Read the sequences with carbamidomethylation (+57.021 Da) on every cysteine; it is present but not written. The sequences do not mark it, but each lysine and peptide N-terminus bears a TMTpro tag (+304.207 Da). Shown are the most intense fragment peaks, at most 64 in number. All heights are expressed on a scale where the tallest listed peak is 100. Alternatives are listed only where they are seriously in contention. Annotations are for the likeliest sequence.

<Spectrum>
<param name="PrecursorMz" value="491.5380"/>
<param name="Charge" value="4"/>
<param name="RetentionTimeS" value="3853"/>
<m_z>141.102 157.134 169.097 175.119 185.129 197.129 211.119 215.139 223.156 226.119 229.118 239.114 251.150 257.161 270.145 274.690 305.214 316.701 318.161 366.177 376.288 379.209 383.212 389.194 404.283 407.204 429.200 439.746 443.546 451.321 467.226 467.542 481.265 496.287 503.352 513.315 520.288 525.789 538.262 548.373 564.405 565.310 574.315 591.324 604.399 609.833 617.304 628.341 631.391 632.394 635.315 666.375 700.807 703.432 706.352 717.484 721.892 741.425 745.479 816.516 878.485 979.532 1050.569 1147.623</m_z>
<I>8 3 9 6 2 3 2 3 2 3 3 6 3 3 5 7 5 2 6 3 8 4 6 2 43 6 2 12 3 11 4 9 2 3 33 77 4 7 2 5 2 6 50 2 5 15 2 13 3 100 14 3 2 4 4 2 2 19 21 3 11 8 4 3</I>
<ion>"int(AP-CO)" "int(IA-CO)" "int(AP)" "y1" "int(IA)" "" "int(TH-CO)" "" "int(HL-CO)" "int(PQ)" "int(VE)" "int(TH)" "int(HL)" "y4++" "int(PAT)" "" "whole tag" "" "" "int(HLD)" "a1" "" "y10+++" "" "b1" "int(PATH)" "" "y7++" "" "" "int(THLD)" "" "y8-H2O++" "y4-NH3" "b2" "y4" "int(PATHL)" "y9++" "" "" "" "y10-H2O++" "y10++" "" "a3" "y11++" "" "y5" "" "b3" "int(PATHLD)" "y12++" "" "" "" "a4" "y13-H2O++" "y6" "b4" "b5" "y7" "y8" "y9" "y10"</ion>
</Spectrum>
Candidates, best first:
* VVEIAPATHLDPQLR (confidence 0.99)
Share of listed intensity explained: 88% | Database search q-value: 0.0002 | Precursor neutral mass: 1962.123 Da

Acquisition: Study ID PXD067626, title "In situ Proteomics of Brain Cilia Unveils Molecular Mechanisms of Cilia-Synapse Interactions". The sample originates from Mus musculus. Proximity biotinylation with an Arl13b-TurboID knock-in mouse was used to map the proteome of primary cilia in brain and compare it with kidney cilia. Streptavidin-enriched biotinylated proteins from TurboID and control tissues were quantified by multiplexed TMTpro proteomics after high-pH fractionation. The sample: extract: streptavidin-enriched biotinylated proteins; fraction: fraction 6. Proteins were cut into peptides with trypsin. Tandem mass spectra were obtained by HCD.